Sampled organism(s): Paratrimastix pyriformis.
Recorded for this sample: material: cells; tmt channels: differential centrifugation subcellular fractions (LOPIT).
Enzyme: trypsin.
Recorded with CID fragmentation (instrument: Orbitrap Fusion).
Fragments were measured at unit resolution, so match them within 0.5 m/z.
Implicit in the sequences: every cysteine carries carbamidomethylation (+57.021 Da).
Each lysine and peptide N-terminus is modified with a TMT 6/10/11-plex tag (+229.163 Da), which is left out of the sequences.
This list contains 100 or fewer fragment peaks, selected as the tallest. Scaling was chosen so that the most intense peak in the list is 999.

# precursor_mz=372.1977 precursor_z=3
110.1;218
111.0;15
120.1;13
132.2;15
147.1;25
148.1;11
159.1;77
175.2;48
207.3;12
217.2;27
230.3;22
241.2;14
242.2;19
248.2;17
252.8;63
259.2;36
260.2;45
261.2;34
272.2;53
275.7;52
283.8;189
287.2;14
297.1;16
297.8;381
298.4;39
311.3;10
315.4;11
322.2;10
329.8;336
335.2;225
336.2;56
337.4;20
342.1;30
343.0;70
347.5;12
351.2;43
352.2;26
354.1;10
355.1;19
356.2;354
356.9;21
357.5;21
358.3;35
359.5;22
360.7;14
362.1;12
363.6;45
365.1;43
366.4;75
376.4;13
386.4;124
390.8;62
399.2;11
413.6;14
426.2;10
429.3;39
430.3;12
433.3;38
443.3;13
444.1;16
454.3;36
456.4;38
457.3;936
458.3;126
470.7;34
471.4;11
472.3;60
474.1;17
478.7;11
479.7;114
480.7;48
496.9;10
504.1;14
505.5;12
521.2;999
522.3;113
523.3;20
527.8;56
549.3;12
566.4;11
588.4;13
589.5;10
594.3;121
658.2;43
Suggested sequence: GVAHWCR [0.99]
Modifications: only the fixed ones
Chemical formula: C46[13C]4H76N15[15N]O11S
Monoisotopic mass: 1113.5705 Da
Mass error: +0.7 ppm
Protein: RNA helicase (PAPYR_2425, A0ABQ8UQD0)
Neutral mass: 1113.571 Da
Marked peaks:
  175.2 y1
  335.2 y2
  521.2 y3
  658.2 y4
  329.8 y4++
  386.4 b2
  457.3 b3
  594.3 b4
  297.8 b4++
  390.8 b5++
  259.2 a1
  358.3 a2
  429.3 a3
  110.1 H immonium
  159.1 W immonium
  458.3 b3 M+1
  522.3 y3 M+1